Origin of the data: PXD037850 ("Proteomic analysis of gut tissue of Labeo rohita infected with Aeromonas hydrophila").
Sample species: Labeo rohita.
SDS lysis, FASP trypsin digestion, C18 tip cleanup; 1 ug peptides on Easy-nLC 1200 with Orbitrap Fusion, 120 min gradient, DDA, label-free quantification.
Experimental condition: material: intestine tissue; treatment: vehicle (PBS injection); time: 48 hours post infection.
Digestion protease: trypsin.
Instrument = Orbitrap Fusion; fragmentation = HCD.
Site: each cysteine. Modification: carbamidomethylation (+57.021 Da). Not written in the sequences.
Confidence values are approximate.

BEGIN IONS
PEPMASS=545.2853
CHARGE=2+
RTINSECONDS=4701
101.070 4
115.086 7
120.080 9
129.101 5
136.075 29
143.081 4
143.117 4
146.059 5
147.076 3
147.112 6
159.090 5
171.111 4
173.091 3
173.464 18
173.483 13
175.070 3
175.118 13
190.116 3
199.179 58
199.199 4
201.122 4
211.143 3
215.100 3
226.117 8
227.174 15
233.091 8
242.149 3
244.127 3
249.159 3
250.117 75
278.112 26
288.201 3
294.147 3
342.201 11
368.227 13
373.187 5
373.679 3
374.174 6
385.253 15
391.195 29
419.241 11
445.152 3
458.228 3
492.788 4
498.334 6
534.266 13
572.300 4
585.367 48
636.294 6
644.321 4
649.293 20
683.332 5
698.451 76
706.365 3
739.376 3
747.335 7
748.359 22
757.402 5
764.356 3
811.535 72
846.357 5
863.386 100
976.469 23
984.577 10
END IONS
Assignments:
175.12	y1
419.24	y3
534.27	y4
649.29	y5
748.36	y6
863.39	y7
976.47	y8
227.17	b2
342.20	b3
846.36	y7-NH3
199.18	a2
445.15	int DVDD
ID: LLDVDDLMR
Reliability: very high, 99%
Theoretical neutral mass: 1088.5536 Da
Backbone bonds with an ion: 7 of 8
From protein: Smoothelin-like protein (ROHU_024260, A0A498MJ23)
Location: 231-239
Measured neutral mass: 1088.556 Da
Residues the ladder does not order: L7-M8
Another precursor seems to contribute: NYLLSLPLR (2+), giving b2 278.11, y2 288.20, y3 385.25, b3 391.20, y4 498.33, y5 585.37, y6 698.45, y7 811.54